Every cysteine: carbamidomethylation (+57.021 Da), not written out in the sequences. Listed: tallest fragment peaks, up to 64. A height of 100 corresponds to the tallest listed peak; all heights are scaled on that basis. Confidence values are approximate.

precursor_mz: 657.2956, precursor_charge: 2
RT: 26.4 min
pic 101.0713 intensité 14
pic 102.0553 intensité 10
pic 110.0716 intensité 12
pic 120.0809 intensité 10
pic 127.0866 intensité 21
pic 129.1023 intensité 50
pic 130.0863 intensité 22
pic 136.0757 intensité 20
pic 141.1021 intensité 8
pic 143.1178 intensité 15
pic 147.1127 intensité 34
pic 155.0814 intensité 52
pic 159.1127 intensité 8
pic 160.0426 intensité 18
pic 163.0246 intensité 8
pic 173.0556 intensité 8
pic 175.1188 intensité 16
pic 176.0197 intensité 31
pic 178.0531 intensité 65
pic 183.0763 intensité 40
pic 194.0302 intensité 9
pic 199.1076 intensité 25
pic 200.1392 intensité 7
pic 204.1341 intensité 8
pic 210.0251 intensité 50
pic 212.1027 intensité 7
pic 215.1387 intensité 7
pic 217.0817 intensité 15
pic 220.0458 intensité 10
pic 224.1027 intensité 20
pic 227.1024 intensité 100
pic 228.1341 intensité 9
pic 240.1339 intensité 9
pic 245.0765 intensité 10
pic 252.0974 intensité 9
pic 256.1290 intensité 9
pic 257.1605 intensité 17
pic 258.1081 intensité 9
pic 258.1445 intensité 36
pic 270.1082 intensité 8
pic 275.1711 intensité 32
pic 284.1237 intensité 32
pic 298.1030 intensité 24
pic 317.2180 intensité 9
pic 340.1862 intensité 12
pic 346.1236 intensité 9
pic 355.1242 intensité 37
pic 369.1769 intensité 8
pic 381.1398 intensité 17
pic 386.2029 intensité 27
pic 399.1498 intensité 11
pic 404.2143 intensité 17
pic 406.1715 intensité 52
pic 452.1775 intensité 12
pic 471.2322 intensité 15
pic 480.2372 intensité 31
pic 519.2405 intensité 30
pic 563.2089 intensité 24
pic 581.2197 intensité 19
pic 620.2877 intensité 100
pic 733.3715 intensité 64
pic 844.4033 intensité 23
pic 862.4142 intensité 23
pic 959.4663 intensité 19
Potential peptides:
- (pyro)-QADGPELTDEQK (prob. 99%)
PTMs: cyclisation to pyroglutamate on the N-terminus; Chemical formula: C54H84N14O24; Theoretical neutral mass: 1312.5783 Da; Error: -1.2 ppm; Explained intensity: 69%; Cleavages seen: 10 of 11; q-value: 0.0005
What each peak is:
m/z 101.0713: imm(Q)
m/z 102.0553: imm(E)
m/z 129.1023: y1-H2O
m/z 130.0863: y1-NH3
m/z 147.1127: y1
m/z 155.0814: a2
m/z 173.0556: int. DG
m/z 183.0763: b2
m/z 199.1076: int. PE-CO
m/z 215.1387: int. LT
m/z 217.0817: int. TD
m/z 227.1024: int. PE
m/z 245.0765: int. DE
m/z 257.1605: y2-H2O
m/z 258.1081: int. EQ
m/z 258.1445: y2-NH3
m/z 270.1082: a3
m/z 275.1711: y2
m/z 284.1237: int. GPE
m/z 298.1030: b3
m/z 340.1862: int. PEL
m/z 346.1236: int. TDE
m/z 355.1242: b4
m/z 386.2029: y3-H2O
m/z 399.1498: int. DGPE
m/z 404.2143: y3
m/z 452.1775: b5
m/z 471.2322: y8-H2O 2+
m/z 480.2372: y8 2+
m/z 519.2405: y4
m/z 563.2089: b6-H2O
m/z 581.2197: b6
m/z 620.2877: y5
m/z 733.3715: y6
m/z 844.4033: y7-H2O
m/z 862.4142: y7
m/z 959.4663: y8

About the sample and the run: The sample is from Macrostomum lignano. Sample details: strain: DV1; material: adhesive footprints. Proteins were digested with trypsin. These are HCD spectra acquired on Q Exactive.